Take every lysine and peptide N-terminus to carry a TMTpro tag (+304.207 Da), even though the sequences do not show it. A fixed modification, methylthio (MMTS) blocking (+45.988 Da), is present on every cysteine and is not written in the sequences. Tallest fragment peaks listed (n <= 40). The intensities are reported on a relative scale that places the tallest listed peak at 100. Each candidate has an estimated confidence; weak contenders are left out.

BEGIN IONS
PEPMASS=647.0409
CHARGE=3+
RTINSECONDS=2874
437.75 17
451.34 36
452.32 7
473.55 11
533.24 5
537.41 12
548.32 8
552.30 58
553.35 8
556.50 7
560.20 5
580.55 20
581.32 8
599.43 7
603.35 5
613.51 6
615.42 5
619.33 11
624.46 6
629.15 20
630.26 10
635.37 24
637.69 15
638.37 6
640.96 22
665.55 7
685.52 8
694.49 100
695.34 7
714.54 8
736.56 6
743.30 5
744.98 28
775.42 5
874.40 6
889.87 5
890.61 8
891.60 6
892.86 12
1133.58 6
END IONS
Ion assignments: 437.75 is b5++ | 451.34 is y1+ | 452.32 is y1+ 13C | 473.55 is b6++ | 533.24 is y7++ | 537.41 is b7++ | 548.32 is b2+ | 552.30 is y2+ | 553.35 is y2+ 13C | 619.33 is a3+ | 637.69 is b9++ or y9-H2O++ | 665.55 is y3+ | 685.52 is b10-H2O++ | 694.49 is b10++ | 775.42 is b4+ | 874.40 is b5+
Candidate: ENVQVAQSNLTK
Confidence in the match: 0.99
Runners-up: -
PTMs: only the fixed ones
Elemental formula: C71[13C]14H145N19[15N]4O27
Monoisotopic mass: 1938.1031 Da
Precursor mass error: -1.2 ppm
Intensity explained: 56%
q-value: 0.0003
Source protein: Potassium voltage-gated channel subfamily KQT member 5 (KCNQ5, Q9NR82)
Species: Homo sapiens
Observed mass: 1938.101 Da

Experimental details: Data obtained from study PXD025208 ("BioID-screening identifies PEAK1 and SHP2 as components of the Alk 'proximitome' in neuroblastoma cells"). Sample origin: Homo sapiens. Conditions of this sample: strain: neuroblastoma cell line expressing inducible ALK-BirA*; material: cells; extract: streptavidin pull-down of biotinylated proteins. The protease used was trypsin. Acquisition details: instrument Orbitrap Fusion Lumos, fragmentation CID. MS2 resolution: low (0.5 m/z tolerance).